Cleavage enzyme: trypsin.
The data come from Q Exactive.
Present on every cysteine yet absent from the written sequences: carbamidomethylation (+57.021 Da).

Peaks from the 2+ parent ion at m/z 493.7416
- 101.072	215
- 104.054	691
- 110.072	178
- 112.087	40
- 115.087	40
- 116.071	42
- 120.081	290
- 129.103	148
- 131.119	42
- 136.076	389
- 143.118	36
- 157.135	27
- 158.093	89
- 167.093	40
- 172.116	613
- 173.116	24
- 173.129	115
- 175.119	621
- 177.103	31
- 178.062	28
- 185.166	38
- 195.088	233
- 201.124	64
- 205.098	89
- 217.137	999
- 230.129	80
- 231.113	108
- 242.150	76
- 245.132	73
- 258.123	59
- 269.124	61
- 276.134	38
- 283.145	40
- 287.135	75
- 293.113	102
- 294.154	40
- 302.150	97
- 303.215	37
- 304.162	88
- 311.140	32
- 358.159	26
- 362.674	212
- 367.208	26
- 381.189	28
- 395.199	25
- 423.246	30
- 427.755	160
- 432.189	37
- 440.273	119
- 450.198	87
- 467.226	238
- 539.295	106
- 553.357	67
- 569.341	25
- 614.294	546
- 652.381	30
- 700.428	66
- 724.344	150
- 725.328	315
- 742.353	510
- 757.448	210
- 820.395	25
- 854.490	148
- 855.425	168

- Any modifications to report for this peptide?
  No modifications to list.

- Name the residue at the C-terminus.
  Arginine, symbol R.

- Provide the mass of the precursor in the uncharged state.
  Using (m/z − 1.00728) × 2, the mass is 985.469 Da.

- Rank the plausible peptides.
  MLQFYER
How sure: 0.99

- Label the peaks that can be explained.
  101.072 = imm Q, 104.054 = imm M, 112.087 = imm R-17, 120.081 = imm F, 136.076 = imm Y, 158.093 = y1-17, 175.119 = y1, 217.137 = a2, 242.150 = int(LQ), 245.132 = b2, 276.134 = int(QF), 283.145 = int(FY-28), 287.135 = y2-17, 293.113 = int(YE), 304.162 = y2, 311.140 = int(FY), 362.674 = y5-18^2+, 450.198 = y3-17, 467.226 = y3, 614.294 = y4, 724.344 = y5-18, 725.328 = y5-17, 742.353 = y5

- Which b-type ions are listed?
  b2.

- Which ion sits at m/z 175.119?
  The peak at m/z 175.119 comes from y1, that is, the last residue (R), charge 1+.

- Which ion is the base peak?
  At m/z 217.137 the ion is a2, which denotes the first 2 residues (ML), charge 1+, minus CO.